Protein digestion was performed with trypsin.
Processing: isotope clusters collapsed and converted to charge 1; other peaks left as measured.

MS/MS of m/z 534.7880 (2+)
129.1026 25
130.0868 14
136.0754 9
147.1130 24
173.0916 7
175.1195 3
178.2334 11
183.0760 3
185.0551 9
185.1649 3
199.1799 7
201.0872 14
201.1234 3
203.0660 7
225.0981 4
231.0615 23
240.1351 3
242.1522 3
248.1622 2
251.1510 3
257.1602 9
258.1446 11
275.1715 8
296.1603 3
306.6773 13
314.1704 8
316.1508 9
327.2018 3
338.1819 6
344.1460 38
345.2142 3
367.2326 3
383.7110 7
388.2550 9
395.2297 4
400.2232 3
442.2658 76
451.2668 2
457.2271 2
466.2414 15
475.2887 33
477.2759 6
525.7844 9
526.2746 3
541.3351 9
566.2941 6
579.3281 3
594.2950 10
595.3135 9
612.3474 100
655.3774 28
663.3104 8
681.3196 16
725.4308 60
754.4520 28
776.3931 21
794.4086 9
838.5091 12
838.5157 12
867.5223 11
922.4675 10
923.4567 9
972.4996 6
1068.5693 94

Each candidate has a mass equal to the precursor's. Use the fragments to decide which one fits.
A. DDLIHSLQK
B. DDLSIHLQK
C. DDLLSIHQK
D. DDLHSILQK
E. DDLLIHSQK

(A)

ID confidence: 0.99
Ions assigned: 129.1026 -> y(1)-H2O, 130.0868 -> y(1)-NH3, 147.1130 -> y(1), 201.1234 -> int. SL, 203.0660 -> a(2), 225.0981 -> int. HS, 231.0615 -> b(2), 242.1522 -> int. LQ, 251.1510 -> int. IH, 257.1602 -> y(2)-H2O, 258.1446 -> y(2)-NH3, 275.1715 -> y(2), 306.6773 -> y(5)(2+), 316.1508 -> a(3), 338.1819 -> int. IHS, 344.1460 -> b(3), 388.2550 -> y(3), 451.2668 -> int. LIHS, 457.2271 -> b(4), 466.2414 -> int. HSLQ, 475.2887 -> y(4), 477.2759 -> y(8)(2+), 525.7844 -> p-H2O(2+), 526.2746 -> p-NH3(2+), 566.2941 -> a(5), 594.2950 -> b(5), 612.3474 -> y(5), 663.3104 -> b(6)-H2O, 681.3196 -> b(6), 725.4308 -> y(6), 776.3931 -> b(7)-H2O, 794.4086 -> b(7), 838.5157 -> y(7), 922.4675 -> b(8), 1068.5693 -> p